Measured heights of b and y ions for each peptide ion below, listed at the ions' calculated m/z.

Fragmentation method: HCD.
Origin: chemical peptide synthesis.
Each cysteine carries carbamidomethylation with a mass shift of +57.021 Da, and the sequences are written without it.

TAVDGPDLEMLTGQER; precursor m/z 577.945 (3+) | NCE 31
moz=173.0921 | rel=47 | ion=b2
moz=175.1190 | rel=92 | ion=y1
moz=295.6483 | rel=5 | ion=y5++
moz=304.1616 | rel=7 | ion=y2
moz=352.1903 | rel=3 | ion=y6++
moz=387.1874 | rel=17 | ion=b4
moz=432.2201 | rel=10 | ion=y3
moz=444.2089 | rel=9 | ion=b5
moz=489.2416 | rel=83 | ion=y4
moz=590.2892 | rel=100 | ion=y5
moz=656.2886 | rel=14 | ion=b7
moz=703.3734 | rel=43 | ion=y6
moz=769.3727 | rel=9 | ion=b8
moz=780.3721 | rel=4 | ion=y14++
moz=815.8907 | rel=1 | ion=y15++
moz=834.4138 | rel=40 | ion=y7
moz=898.4153 | rel=30 | ion=b9
moz=963.4564 | rel=10 | ion=y8
moz=1029.4557 | rel=6 | ion=b10
moz=1076.5405 | rel=3 | ion=y9
moz=1142.5398 | rel=1 | ion=b11
moz=1191.5674 | rel=1 | ion=y10
moz=1345.6416 | rel=2 | ion=y12

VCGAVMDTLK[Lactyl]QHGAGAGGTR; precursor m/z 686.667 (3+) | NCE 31
moz=175.1190 | rel=40 | ion=y1
moz=260.1064 | rel=1 | ion=b2
moz=276.1666 | rel=5 | ion=y2
moz=317.1278 | rel=75 | ion=b3
moz=333.1881 | rel=4 | ion=y3
moz=388.1649 | rel=2 | ion=b4
moz=390.2096 | rel=17 | ion=y4
moz=461.2467 | rel=14 | ion=y5
moz=518.2681 | rel=29 | ion=y6
moz=556.2838 | rel=40 | ion=y11++
moz=589.3052 | rel=30 | ion=y7
moz=612.8258 | rel=21 | ion=y12++
moz=638.3073 | rel=1 | ion=b11++
moz=646.3267 | rel=75 | ion=y8
moz=663.3497 | rel=59 | ion=y13++
moz=720.8631 | rel=53 | ion=y14++
moz=735.3474 | rel=1 | ion=b13++
moz=783.3856 | rel=72 | ion=y9
moz=786.3834 | rel=94 | ion=y15++
moz=835.9176 | rel=37 | ion=y16++
moz=863.4060 | rel=1 | ion=b17++
moz=871.4362 | rel=23 | ion=y17++
moz=891.9167 | rel=1 | ion=b18++
moz=899.9468 | rel=100 | ion=y18++
moz=911.4442 | rel=44 | ion=y10
moz=947.4325 | rel=2 | ion=b9
moz=1111.5603 | rel=33 | ion=y11
moz=1224.6444 | rel=12 | ion=y12
moz=1325.6920 | rel=3 | ion=y13
moz=1440.7190 | rel=11 | ion=y14
moz=1571.7595 | rel=5 | ion=y15

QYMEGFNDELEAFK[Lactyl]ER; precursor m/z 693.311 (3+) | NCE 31
moz=175.1190 | rel=35 | ion=y1
moz=292.1292 | rel=9 | ion=b2
moz=304.1616 | rel=30 | ion=y2
moz=326.1767 | rel=14 | ion=y4++
moz=423.1697 | rel=2 | ion=b3
moz=426.2165 | rel=9 | ion=y6++
moz=504.2776 | rel=43 | ion=y3
moz=552.2123 | rel=9 | ion=b4
moz=609.2337 | rel=14 | ion=b5
moz=651.3461 | rel=69 | ion=y4
moz=722.3832 | rel=92 | ion=y5
moz=756.3021 | rel=12 | ion=b6
moz=851.4258 | rel=100 | ion=y6
moz=870.3451 | rel=9 | ion=b7
moz=964.5098 | rel=35 | ion=y7
moz=985.3720 | rel=14 | ion=b8
moz=1093.5524 | rel=9 | ion=y8
moz=1114.4146 | rel=7 | ion=b9
moz=1208.5793 | rel=4 | ion=y9
moz=1227.4987 | rel=1 | ion=b10
moz=1322.6223 | rel=1 | ion=y10
moz=1469.6907 | rel=1 | ion=y11
moz=1526.7122 | rel=1 | ion=y12

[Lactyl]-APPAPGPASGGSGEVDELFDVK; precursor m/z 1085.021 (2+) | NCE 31
moz=147.1128 | rel=14 | ion=y1
moz=241.1183 | rel=9 | ion=b2
moz=246.1812 | rel=13 | ion=y2
moz=338.1711 | rel=22 | ion=b3
moz=361.2082 | rel=7 | ion=y3
moz=409.2082 | rel=4 | ion=b4
moz=508.2766 | rel=11 | ion=y4
moz=621.3607 | rel=3 | ion=y5
moz=750.4033 | rel=1 | ion=y6
moz=880.9205 | rel=16 | ion=y18++
moz=1013.4918 | rel=100 | ion=y21++
moz=1150.5626 | rel=1 | ion=y10
moz=1237.5947 | rel=2 | ion=y11
moz=1294.6161 | rel=4 | ion=y12
moz=1351.6376 | rel=6 | ion=y13
moz=1438.6697 | rel=1 | ion=y14
moz=1606.7595 | rel=1 | ion=y16
moz=1760.8337 | rel=10 | ion=y18
moz=1831.8708 | rel=2 | ion=y19

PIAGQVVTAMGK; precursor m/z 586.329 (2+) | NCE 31
moz=147.1128 | rel=14 | ion=y1
moz=204.1343 | rel=18 | ion=y2
moz=211.1441 | rel=60 | ion=b2
moz=282.1812 | rel=12 | ion=b3
moz=335.1747 | rel=15 | ion=y3
moz=339.2027 | rel=7 | ion=b4
moz=406.2119 | rel=11 | ion=y4
moz=467.2613 | rel=7 | ion=b5
moz=481.2604 | rel=1 | ion=y10++
moz=507.2596 | rel=24 | ion=y5
moz=537.8024 | rel=1 | ion=y11++
moz=566.3297 | rel=3 | ion=b6
moz=606.3279 | rel=12 | ion=y6
moz=665.3981 | rel=1 | ion=b7
moz=705.3964 | rel=8 | ion=y7
moz=766.4457 | rel=1 | ion=b8
moz=833.4550 | rel=3 | ion=y8
moz=837.4828 | rel=1 | ion=b9
moz=890.4764 | rel=24 | ion=y9
moz=961.5135 | rel=100 | ion=y10
moz=968.5234 | rel=1 | ion=b10
moz=1074.5975 | rel=10 | ion=y11

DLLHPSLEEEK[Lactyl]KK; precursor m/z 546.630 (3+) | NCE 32
moz=147.1128 | rel=18 | ion=y1
moz=229.1183 | rel=62 | ion=b2
moz=238.1656 | rel=6 | ion=y3++
moz=240.1343 | rel=1 | ion=b4++
moz=275.2078 | rel=8 | ion=y2
moz=302.6869 | rel=4 | ion=y4++
moz=332.1767 | rel=3 | ion=b6++
moz=342.2024 | rel=3 | ion=b3
moz=367.2082 | rel=10 | ion=y5++
moz=388.7187 | rel=1 | ion=b7++
moz=431.7295 | rel=4 | ion=y6++
moz=453.2400 | rel=2 | ion=b8++
moz=475.3239 | rel=13 | ion=y3
moz=479.2613 | rel=22 | ion=b4
moz=488.2715 | rel=3 | ion=y7++
moz=517.7613 | rel=1 | ion=b9++
moz=531.7875 | rel=6 | ion=y8++
moz=576.3140 | rel=1 | ion=b5
moz=580.3139 | rel=100 | ion=y9++
moz=604.3665 | rel=11 | ion=y4
moz=648.8433 | rel=36 | ion=y10++
moz=663.3461 | rel=10 | ion=b6
moz=705.3854 | rel=13 | ion=y11++
moz=733.4091 | rel=20 | ion=y5
moz=746.3881 | rel=1 | ion=b12++
moz=761.9274 | rel=1 | ion=y12++
moz=776.4301 | rel=8 | ion=b7
moz=862.4517 | rel=14 | ion=y6
moz=905.4727 | rel=7 | ion=b8
moz=975.5357 | rel=8 | ion=y7
moz=1034.5153 | rel=2 | ion=b9
moz=1062.5677 | rel=13 | ion=y8
moz=1159.6205 | rel=32 | ion=y9
moz=1163.5579 | rel=1 | ion=b10
moz=1296.6794 | rel=1 | ion=y10

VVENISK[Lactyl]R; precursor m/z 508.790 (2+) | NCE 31
moz=175.1190 | rel=30 | ion=y1
moz=199.1441 | rel=62 | ion=b2
moz=288.1792 | rel=1 | ion=y4++
moz=328.1867 | rel=6 | ion=b3
moz=345.2007 | rel=4 | ion=y5++
moz=375.2350 | rel=4 | ion=y2
moz=442.2296 | rel=6 | ion=b4
moz=462.2671 | rel=34 | ion=y3
moz=555.3137 | rel=2 | ion=b5
moz=575.3511 | rel=20 | ion=y4
moz=642.3457 | rel=1 | ion=b6
moz=689.3940 | rel=44 | ion=y5
moz=818.4366 | rel=100 | ion=y6
moz=917.5051 | rel=10 | ion=y7

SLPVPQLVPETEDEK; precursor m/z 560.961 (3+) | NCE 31
moz=147.1128 | rel=15 | ion=y1
moz=201.1234 | rel=33 | ion=b2
moz=276.1554 | rel=15 | ion=y2
moz=298.1761 | rel=9 | ion=b3
moz=311.1400 | rel=1 | ion=y5++
moz=391.1823 | rel=6 | ion=y3
moz=397.2445 | rel=7 | ion=b4
moz=424.1876 | rel=20 | ion=y7++
moz=494.2973 | rel=2 | ion=b5
moz=621.2726 | rel=10 | ion=y5
moz=622.3559 | rel=4 | ion=b6
moz=642.8195 | rel=9 | ion=y11++
moz=692.3538 | rel=1 | ion=y12++
moz=735.4399 | rel=4 | ion=b7
moz=740.8801 | rel=2 | ion=y13++
moz=750.3152 | rel=4 | ion=y6
moz=834.5084 | rel=4 | ion=b8
moz=847.3680 | rel=100 | ion=y7
moz=946.4364 | rel=4 | ion=y8
moz=1059.5204 | rel=2 | ion=y9
moz=1284.6318 | rel=3 | ion=y11

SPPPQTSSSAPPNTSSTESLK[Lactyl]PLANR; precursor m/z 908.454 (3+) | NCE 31
moz=175.1190 | rel=24 | ion=y1
moz=185.0921 | rel=12 | ion=b2
moz=282.1448 | rel=9 | ion=b3
moz=285.6715 | rel=1 | ion=y5++
moz=289.1619 | rel=9 | ion=y2
moz=360.1990 | rel=6 | ion=y3
moz=385.7296 | rel=4 | ion=y6++
moz=473.2831 | rel=1 | ion=y4
moz=570.3358 | rel=100 | ion=y5
moz=608.3038 | rel=3 | ion=b6
moz=695.3359 | rel=1 | ion=b7
moz=770.4519 | rel=30 | ion=y6
moz=843.9365 | rel=14 | ion=y15++
moz=869.4000 | rel=4 | ion=b9
moz=883.5359 | rel=9 | ion=y7
moz=892.4629 | rel=40 | ion=y16++
moz=940.4371 | rel=60 | ion=b10
moz=970.5680 | rel=23 | ion=y8
moz=971.4974 | rel=10 | ion=y18++
moz=1099.6106 | rel=10 | ion=y9
moz=1134.5426 | rel=6 | ion=b12
moz=1200.6583 | rel=3 | ion=y10
moz=1248.5854 | rel=1 | ion=b13
moz=1287.6903 | rel=14 | ion=y11
moz=1349.6332 | rel=1 | ion=b14
moz=1374.7223 | rel=4 | ion=y12
moz=1436.6652 | rel=1 | ion=b15

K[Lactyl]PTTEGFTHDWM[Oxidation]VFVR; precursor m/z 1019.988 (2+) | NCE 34
moz=175.1190 | rel=100 | ion=y1
moz=298.1761 | rel=19 | ion=b2
moz=399.2238 | rel=21 | ion=b3
moz=500.2715 | rel=19 | ion=b4
moz=934.4517 | rel=26 | ion=b8

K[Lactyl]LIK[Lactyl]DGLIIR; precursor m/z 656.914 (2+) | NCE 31
moz=175.1190 | rel=27 | ion=y1
moz=288.2030 | rel=15 | ion=y2
moz=314.2074 | rel=79 | ion=b2
moz=400.2316 | rel=1 | ion=b6++
moz=401.2871 | rel=10 | ion=y3
moz=427.2915 | rel=40 | ion=b3
moz=443.7715 | rel=3 | ion=y7++
moz=500.3135 | rel=10 | ion=y8++
moz=513.3157 | rel=1 | ion=b8++
moz=514.3712 | rel=5 | ion=y4
moz=556.8555 | rel=2 | ion=y9++
moz=571.3926 | rel=44 | ion=y5
moz=627.4076 | rel=3 | ion=b4
moz=686.4196 | rel=55 | ion=y6
moz=742.4345 | rel=2 | ion=b5
moz=799.4560 | rel=1 | ion=b6
moz=886.5356 | rel=83 | ion=y7
moz=912.5400 | rel=1 | ion=b7
moz=999.6197 | rel=100 | ion=y8
moz=1025.6241 | rel=1 | ion=b8
moz=1112.7037 | rel=21 | ion=y9
moz=1138.7081 | rel=1 | ion=b9

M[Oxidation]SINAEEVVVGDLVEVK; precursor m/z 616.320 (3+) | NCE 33
moz=147.1128 | rel=9 | ion=y1
moz=235.0747 | rel=5 | ion=b2
moz=246.1812 | rel=19 | ion=y2
moz=348.1588 | rel=11 | ion=b3
moz=375.2238 | rel=17 | ion=y3
moz=429.7502 | rel=2 | ion=y8++
moz=462.2017 | rel=9 | ion=b4
moz=474.2922 | rel=14 | ion=y4
moz=533.2388 | rel=19 | ion=b5
moz=587.3763 | rel=17 | ion=y5
moz=662.2814 | rel=15 | ion=b6
moz=702.4033 | rel=15 | ion=y6
moz=759.4247 | rel=100 | ion=y7
moz=791.3240 | rel=49 | ion=b7
moz=858.4931 | rel=72 | ion=y8
moz=890.3924 | rel=24 | ion=b8
moz=957.5615 | rel=25 | ion=y9
moz=989.4608 | rel=6 | ion=b9
moz=1056.6299 | rel=5 | ion=y10

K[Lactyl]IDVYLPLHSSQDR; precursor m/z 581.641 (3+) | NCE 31
moz=175.1190 | rel=81 | ion=y1
moz=290.1459 | rel=4 | ion=y2
moz=314.2074 | rel=31 | ion=b2
moz=365.1674 | rel=47 | ion=y6++
moz=402.7287 | rel=1 | ion=b6++
moz=421.7094 | rel=2 | ion=y7++
moz=429.2344 | rel=46 | ion=b3
moz=451.2551 | rel=7 | ion=b7++
moz=470.2358 | rel=87 | ion=y8++
moz=505.2365 | rel=11 | ion=y4
moz=526.7778 | rel=14 | ion=y9++
moz=576.3266 | rel=6 | ion=b9++
moz=592.2686 | rel=28 | ion=y5
moz=608.3094 | rel=12 | ion=y10++
moz=657.8437 | rel=7 | ion=y11++
moz=663.3586 | rel=1 | ion=b11++
moz=691.3661 | rel=6 | ion=b5
moz=715.3572 | rel=35 | ion=y12++
moz=729.3275 | rel=21 | ion=y6
moz=771.8992 | rel=13 | ion=y13++
moz=784.9014 | rel=2 | ion=b13++
moz=804.4502 | rel=10 | ion=b6
moz=842.4115 | rel=10 | ion=y7
moz=939.4643 | rel=100 | ion=y8
moz=1052.5483 | rel=21 | ion=y9
moz=1215.6117 | rel=5 | ion=y10
moz=1429.7070 | rel=2 | ion=y12